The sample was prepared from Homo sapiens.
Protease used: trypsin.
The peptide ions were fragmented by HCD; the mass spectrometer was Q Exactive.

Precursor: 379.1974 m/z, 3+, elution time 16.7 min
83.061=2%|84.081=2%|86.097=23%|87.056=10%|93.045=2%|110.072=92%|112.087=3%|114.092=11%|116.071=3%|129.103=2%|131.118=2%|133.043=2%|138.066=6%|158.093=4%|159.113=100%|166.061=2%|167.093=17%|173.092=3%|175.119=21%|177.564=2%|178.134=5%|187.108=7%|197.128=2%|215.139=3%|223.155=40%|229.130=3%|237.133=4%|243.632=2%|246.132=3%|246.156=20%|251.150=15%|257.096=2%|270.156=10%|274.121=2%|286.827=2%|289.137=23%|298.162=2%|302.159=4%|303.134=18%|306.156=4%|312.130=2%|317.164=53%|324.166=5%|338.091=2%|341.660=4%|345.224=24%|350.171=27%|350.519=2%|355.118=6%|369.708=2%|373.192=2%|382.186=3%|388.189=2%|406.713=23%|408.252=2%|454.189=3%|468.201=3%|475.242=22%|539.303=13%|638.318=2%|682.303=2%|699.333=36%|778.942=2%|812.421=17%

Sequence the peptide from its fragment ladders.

For precursor m/z 379.1974 and charge 3+: neutral mass 1134.570 Da.

With water plus a proton (19.018) as the starting point, the y ladder from the C-terminus reads:
y1 175.119: +156.101 = R
y2 246.156: +71.037 = A
y3 345.224: +99.068 = V
y4 539.303: +194.079 = H(+57.02)
y5 699.333: +160.030 = C(+57.02)
y6 812.421: +113.088 = L/I
Between the last y ion and the whole peptide (MH+): 323.16 = maybe H + W; order not shown

Take a proton (1.007) as the start and read the b series from the N-terminus:
b2 187.108: +186.101 = maybe S + V; order not shown
b3 324.166: +137.058 = H

These steps get as far as [186.101]HLC(+57.02)H(+57.02)VAR, leaving the gaps open. L = Leu or Ile.

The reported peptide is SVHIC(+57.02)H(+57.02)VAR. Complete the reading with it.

186.101 = SV (calculated 186.100)
Total: 1134.572 Da calculated, 1134.570 Da from the precursor.

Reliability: highly likely
Labelled peaks: 175.119: y1; 246.156: y2; 345.224: y3; 539.303: y4; 270.156: y4^2; 699.333: y5; 350.171: y5^2; 812.421: y6; 406.713: y6^2; 475.242: y7^2; 317.164: y7^3; 187.108: b2; 324.166: b3; 158.093: y1-NH3; 229.130: y2-NH3; 682.303: y5-NH3; 341.660: y5-NH3^2; 306.156: b3-H2O; 159.113: a2; 373.192: p-H2O^3; 223.155: internal HI-CO; 237.133: internal VH; 251.150: internal HI; 274.121: internal IC(+57.02); 355.118: internal C(+57.02)H(+57.02); 454.189: internal C(+57.02)H(+57.02)V; 468.201: internal IC(+57.02)H(+57.02); 86.097: imm. L/I; 110.072: imm. H; 112.087: imm. R-NH3; 133.043: imm. C(cam)